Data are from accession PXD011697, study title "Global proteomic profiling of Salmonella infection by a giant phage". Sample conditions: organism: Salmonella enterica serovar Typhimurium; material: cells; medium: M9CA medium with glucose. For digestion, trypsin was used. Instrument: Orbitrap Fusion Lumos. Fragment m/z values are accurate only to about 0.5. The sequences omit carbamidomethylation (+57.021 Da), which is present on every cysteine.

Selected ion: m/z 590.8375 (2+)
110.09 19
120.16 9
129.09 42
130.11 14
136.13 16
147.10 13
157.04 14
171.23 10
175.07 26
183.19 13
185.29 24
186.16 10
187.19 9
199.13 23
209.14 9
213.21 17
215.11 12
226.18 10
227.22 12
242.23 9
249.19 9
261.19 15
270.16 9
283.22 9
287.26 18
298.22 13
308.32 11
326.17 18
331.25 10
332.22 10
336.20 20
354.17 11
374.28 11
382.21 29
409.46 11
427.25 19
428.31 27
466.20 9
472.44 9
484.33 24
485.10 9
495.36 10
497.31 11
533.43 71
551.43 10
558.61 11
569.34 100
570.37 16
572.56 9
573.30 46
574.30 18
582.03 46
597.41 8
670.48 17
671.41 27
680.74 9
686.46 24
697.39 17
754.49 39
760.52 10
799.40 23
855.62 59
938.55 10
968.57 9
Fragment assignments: 175.07 -> y1 | 472.44 -> y4 | 569.34 -> y5 | 697.39 -> y6 | 754.49 -> y7 | 855.62 -> y8 | 428.31 -> y8++ | 968.57 -> y9 | 533.43 -> y10++ | 213.21 -> b2 | 326.17 -> b3 | 427.25 -> b4 | 484.33 -> b5 | 270.16 -> y2-H2O | 308.32 -> b3-H2O | 466.20 -> b5-H2O | 298.22 -> a3 | 582.03 -> precursor-H2O++ | 570.37 -> y5 13C
Possible peptides:
1. DPITGKPPSLR | almost certain, 99%
Calculated mass: 1179.6612 Da; Matched intensity: 44%